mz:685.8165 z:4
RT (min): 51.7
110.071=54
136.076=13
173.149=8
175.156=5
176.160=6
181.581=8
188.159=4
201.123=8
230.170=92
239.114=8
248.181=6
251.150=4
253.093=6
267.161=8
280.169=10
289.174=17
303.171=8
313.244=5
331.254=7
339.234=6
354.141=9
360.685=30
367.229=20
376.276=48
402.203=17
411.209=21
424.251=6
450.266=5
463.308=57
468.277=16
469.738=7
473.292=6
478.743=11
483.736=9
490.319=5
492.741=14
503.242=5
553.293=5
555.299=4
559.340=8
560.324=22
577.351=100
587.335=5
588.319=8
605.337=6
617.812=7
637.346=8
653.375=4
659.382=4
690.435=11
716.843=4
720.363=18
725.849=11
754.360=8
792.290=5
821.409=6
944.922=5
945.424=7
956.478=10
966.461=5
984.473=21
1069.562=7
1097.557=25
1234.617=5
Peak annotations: y1 at 376.276, y2 at 463.308, y3 at 577.351, y4 at 690.435, b1 at 367.229, b2 at 468.277, b3 at 605.337, b3++ at 303.171, b4 at 720.363, b4++ at 360.685, b5 at 821.409, b5++ at 411.209, b6 at 984.473, b6++ at 492.741, b7 at 1097.557, b8 at 1234.617, b8++ at 617.812, b10++ at 725.849, b11++ at 754.360, b11+++ at 503.242, y3-H2O at 559.340, y3-NH3 at 560.324, b2-H2O at 450.266, b5-H2O++ at 402.203, b6-H2O at 966.461, b6-H2O++ at 483.736, b10-H2O++ at 716.843, a1 at 339.234, a6 at 956.478, a7 at 1069.562, int. TH at 239.114, int. IH at 251.150, int. HD at 253.093, int. THD at 354.141, immonium H at 110.071, immonium Y at 136.076, cleaved tag at 230.170
Putative peptide: [TMT6plex]-HTHDTYIHTDGM[Oxidation]S[Phospho]NDINSK[TMT6plex], 0.95 or [TMT6plex]-HTHDTYIHT[Phospho]DGM[Oxidation]SNDINSK[TMT6plex], 0.05
These differ only in where the modification sits.
Mods: a TMT 6/10/11-plex tag on the N-terminus, oxidation on M12, phosphorylation on S13 and a TMT 6/10/11-plex tag on K19
Calculated mass: 2739.2366 Da
Precursor mass error: +0.1 ppm
Matched intensity: 80%
Cleavages seen: 14 of 18
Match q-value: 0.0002
Species: Plasmodium falciparum
Order not fixed by the main ion series: T9-D10, M12-D15

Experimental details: Derived from Plasmodium falciparum 3D7. Sample conditions: strain: 3D7 DiCre PP7-HA:loxP; material: schizonts (saponin-lysed parasite pellet); medium: RPMI 1640 with Albumax II in human erythrocytes; extract: SMOAC phosphopeptide enrichment, basic reversed-phase fractionation; tmt channels: vehicle (DMSO) vs rapamycin-induced PP7 disruption, 5 each; fraction: fraction 4. Digestion was done with trypsin. Note that the data were acquired on Orbitrap Eclipse with HCD fragmentation.